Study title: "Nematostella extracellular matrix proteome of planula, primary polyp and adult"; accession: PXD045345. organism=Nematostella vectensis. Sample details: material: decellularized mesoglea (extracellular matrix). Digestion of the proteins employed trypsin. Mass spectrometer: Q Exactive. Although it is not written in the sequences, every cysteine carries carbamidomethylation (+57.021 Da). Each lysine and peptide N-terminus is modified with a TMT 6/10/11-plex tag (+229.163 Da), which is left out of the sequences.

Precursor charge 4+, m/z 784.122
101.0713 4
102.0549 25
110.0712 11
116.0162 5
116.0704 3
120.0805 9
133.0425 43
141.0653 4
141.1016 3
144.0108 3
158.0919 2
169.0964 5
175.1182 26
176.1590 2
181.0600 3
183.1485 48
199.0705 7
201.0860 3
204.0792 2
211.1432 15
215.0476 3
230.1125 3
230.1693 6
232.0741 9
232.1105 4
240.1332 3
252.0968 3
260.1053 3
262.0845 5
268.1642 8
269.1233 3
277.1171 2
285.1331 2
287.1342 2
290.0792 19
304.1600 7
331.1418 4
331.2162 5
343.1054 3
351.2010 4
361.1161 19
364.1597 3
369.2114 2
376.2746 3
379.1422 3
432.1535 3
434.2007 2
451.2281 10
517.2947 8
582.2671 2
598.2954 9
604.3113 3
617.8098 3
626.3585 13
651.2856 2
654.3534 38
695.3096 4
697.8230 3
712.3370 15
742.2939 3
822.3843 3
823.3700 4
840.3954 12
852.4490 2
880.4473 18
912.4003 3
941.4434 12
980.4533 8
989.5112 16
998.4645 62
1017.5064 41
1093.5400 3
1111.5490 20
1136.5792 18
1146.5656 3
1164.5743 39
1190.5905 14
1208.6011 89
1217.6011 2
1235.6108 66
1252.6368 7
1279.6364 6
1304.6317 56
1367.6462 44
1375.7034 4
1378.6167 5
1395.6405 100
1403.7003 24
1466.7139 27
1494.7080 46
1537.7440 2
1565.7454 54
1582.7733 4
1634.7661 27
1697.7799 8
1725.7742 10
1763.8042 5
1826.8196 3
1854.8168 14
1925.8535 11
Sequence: TWHPEHFACVACEAPLGTQNFFER
Posterior probability: 99%
Modifications: only the fixed ones; Molecular formula: C138[13C]4H202N37[15N]O39S2; Calculated monoisotopic mass: 3132.4537 Da; Bonds covered: 22 of 23; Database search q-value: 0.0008; Source protein: LIM zinc-binding domain-containing protein (NEMVEDRAFT_v1g104924, A7S548); Residues whose order the peaks leave open: P4-E5
What each peak is:
y1	175.1182
y2	304.1600
y3	451.2281
y4	598.2954
y5	712.3370
y6	840.3954
y7	941.4434
y8	998.4645
y9	1111.5490
y10	1208.6011
y11	1279.6364
b1	331.2162
b2	517.2947
b3	654.3534
b5	880.4473
b6	1017.5064
b7	1164.5743
b8	1235.6108
b9	1395.6405
b10	1494.7080
b11	1565.7454
b12	1725.7742
b13	1854.8168
b14	1925.8535
y1-NH3	158.0919
y2-NH3	287.1342
y3-NH3	434.2007
y5-NH3	695.3096
y6-H2O	822.3843
y6-NH3	823.3700
y8-H2O	980.4533
y9-H2O	1093.5400
y10-H2O	1190.5905
b7-H2O	1146.5656
b8-H2O	1217.6011
a3	626.3585
a5	852.4490
a6	989.5112
a7	1136.5792
a9	1367.6462
a10	1466.7139
a11	1537.7440
a12	1697.7799
a13	1826.8196
internal-AP-CO	141.1016
internal-AP	169.0964
internal-PL-CO	183.1485
internal-EA	201.0860
internal-AC-CO	204.0792
internal-PL	211.1432
internal-TQ	230.1125
internal-AC	232.0741
internal-CV-CO	232.1105
internal-CV	260.1053
internal-CE-CO	262.0845
internal-PLG	268.1642
internal-FE	277.1171
internal-HF	285.1331
internal-CE	290.0792
internal-ACV	331.1418
internal-ACE-H2O	343.1054
internal-ACE	361.1161
internal-HPE	364.1597
internal-PLGT	369.2114
internal-FAC	379.1422
internal-ACEA	432.1535
internal-PEHFA	582.2671
internal-PEHFAC	742.2939
imm(Q)	101.0713
imm(E)	102.0549
imm(H)	110.0712
imm(F)	120.0805
imm(C(cam))	133.0425
whole tag	230.1693